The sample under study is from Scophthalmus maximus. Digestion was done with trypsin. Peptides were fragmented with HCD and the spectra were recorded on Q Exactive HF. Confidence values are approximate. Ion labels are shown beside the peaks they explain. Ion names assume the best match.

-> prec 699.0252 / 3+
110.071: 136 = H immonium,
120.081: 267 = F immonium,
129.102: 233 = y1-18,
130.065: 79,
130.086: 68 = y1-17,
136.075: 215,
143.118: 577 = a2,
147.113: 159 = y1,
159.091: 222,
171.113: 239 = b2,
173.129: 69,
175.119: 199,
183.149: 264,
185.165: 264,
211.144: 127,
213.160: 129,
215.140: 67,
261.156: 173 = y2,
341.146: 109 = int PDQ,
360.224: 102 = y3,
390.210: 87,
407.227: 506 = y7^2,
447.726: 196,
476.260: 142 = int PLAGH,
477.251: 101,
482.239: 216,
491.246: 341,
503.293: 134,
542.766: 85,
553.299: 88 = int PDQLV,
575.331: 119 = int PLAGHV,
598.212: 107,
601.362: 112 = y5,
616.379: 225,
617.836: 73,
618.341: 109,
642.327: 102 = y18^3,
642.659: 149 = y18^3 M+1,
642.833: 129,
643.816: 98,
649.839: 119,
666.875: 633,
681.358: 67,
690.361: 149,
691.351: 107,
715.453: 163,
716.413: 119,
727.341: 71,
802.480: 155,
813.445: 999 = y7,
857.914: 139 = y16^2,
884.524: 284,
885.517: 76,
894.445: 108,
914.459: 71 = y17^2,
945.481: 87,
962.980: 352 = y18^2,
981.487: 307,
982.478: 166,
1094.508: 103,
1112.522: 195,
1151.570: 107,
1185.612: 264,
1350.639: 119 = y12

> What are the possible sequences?
AVPLAGHVGFDSMPDQLVNK
Certainty: confident